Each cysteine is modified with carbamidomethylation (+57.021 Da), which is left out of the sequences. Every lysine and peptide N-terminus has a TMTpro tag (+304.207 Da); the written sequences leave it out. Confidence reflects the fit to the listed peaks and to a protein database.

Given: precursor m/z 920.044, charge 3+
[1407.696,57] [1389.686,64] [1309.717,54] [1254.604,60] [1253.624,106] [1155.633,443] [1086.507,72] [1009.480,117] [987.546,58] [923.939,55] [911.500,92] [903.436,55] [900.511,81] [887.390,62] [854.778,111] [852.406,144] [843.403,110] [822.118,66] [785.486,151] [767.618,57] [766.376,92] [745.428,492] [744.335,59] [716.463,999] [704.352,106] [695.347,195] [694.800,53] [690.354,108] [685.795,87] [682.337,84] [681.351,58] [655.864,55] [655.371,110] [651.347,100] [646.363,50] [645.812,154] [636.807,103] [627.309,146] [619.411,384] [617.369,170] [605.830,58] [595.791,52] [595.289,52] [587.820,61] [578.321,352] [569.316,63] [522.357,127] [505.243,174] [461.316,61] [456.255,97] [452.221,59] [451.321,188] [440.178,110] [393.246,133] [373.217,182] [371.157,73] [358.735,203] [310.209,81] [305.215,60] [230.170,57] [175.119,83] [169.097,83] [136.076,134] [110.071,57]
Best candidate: PGYDDYADS(ph)DEDQHDAYLER - 0.50 / PGYDDY(ph)ADSDEDQHDAYLER - 0.20
Observed mass: 2757.110 Da
Peak identities (top candidate): 110.071 = imm. H | 136.076 = imm. Y | 175.119 = y(1) | 305.215 = whole tag | 452.221 = y(7)^2 | 651.347 = y(5) | 766.376 = y(6) | 852.406 = b(5) | 887.390 = precursor-98^3 | 903.436 = y(7) | 1086.507 = b(7)

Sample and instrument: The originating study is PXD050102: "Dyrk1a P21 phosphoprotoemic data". Organism of origin: Mus musculus. Conditions of this sample: material: whole brain; time: postnatal day 21; extract: phosphopeptide immunoaffinity enrichment. For digestion, trypsin was used. For these measurements the instrument was Orbitrap Fusion and fragmentation was done by HCD.